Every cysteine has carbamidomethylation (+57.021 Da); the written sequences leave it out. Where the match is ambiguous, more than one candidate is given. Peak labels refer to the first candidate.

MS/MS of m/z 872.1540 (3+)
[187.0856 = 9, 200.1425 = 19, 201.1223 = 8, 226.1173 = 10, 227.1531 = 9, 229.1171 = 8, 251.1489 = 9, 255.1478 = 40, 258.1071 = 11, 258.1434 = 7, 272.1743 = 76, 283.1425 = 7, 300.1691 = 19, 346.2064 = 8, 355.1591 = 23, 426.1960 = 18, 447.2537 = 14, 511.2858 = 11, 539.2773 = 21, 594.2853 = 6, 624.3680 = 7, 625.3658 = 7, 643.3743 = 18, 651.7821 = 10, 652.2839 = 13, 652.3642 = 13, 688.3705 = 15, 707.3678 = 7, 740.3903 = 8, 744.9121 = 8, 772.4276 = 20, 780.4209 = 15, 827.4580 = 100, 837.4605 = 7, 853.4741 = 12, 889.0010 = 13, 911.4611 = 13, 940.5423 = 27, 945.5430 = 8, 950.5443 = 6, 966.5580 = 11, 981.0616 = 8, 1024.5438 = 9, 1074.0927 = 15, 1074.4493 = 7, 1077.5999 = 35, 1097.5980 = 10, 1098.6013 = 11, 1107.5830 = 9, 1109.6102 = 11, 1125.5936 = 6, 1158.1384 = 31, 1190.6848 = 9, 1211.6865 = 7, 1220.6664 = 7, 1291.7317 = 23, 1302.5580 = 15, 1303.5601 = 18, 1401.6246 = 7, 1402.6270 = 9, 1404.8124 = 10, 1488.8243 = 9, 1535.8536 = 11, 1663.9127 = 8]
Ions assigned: 346.2064 = y3+ +AQK, 447.2537 = y4+ +T, 643.3743 = y6+ +PV, 827.4580 = y8+ +PS, 940.5423 = y9+ +L, 1077.5999 = y10+ +H, 1190.6848 = y11+ +I, 1291.7317 = y12+ +T, 1404.8124 = y13+ +I, 1535.8536 = y14+ +M, 1663.9127 = y15+ +Q, 889.0010 = y16++ +L, 945.5430 = y17++ +L, 981.0616 = y18++ +A, 1074.0927 = y20++ +GE, 1109.6102 = y21++ +A, 1158.1384 = y22++ +P, 772.4276 = y22+++, 300.1691 = b2+ +WL, 258.1434 = y2-NH3+, 625.3658 = y6-H2O+, 272.1743 = a2+, 201.1223 = internal VT, 226.1173 = internal PAG, 251.1489 = internal IH, 258.1071 = internal AGE, 355.1591 = internal PAGE, 426.1960 = internal PAGEA, 539.2773 = internal PAGEAL
What it could be:
1. WLPAGEALLQMITIHLPSPVTAQK | 99%
Molecular formula: C121H196N30O32S | Theoretical neutral mass: 2613.4353 Da | Cleavages seen: 17 of 23 | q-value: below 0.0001 | Neutral mass: 2613.440 Da
Likely also present: VEGELRDICDDVLMLLDDHLIK, 3+, precursor 871.11. Ions: 229.1171 = b2+, 740.3903 = y6+, 853.4741 = y7+, 966.5580 = y8+, 1097.5980 = y9+, 1302.5580 = b11+, 1401.6246 = b12+

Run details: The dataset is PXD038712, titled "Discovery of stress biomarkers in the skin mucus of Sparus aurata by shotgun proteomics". organism=Sparus aurata. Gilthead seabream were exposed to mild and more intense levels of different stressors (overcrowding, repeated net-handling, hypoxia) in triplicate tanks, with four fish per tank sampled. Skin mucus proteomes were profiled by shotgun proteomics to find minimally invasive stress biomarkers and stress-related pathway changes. Sample details: material: skin mucus; treatment: hypoxia. For digestion, trypsin was used. The measurements were made on Q Exactive.